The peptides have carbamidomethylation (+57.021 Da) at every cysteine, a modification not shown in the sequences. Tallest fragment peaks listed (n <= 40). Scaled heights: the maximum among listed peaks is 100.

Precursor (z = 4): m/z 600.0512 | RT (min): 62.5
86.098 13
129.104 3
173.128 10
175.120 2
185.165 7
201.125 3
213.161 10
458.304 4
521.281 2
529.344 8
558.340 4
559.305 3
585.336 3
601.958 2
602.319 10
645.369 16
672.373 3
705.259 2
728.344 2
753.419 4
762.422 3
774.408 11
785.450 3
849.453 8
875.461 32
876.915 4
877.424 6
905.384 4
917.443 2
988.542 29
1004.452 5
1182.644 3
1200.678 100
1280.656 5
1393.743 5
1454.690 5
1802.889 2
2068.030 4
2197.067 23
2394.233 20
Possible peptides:
1) SLESGRCDVLTSDKSQLFAQR | 90%
PTMs: only the fixed ones; Error: +0.1 ppm; Matched intensity: 23%; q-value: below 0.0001; Precursor neutral mass: 2396.176 Da; Order not fixed by the main ion series: S1-L2, S4-D8, T11-K14, Q16-L17, F18-Q20
Assignments:
y1	175.120
y4	521.281
y6	762.422
y7	849.453
y11	1280.656
y12	1393.743
y18	2068.030
y19	2197.067
b2	201.125
b8	905.384
b9	1004.452
a2	173.128
L/I immonium	86.098
Probably mixed in: LVITESGIVNR, charge 2, m/z 600.85; its peaks: b2 213.161, y5 558.340, y6 645.369, y7 774.408, y8 875.461, y9 988.542

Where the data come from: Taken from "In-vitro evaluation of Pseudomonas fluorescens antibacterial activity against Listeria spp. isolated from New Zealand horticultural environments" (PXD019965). Sampled organism(s): Pseudomonas fluorescens. Pseudomonas fluorescens isolates from an apple packhouse that inhibit Listeria on solid media were profiled by whole-cell lysate proteomics to compare secretion system proteins, especially the type VI secretion system, among strains. Four strains were analysed. Sample conditions: material: cells; medium: BHI broth; time: 24 h growth; extract: whole-cell lysate, tryptic digest. Proteins were cut into peptides with trypsin. MS used: TripleTOF 6600.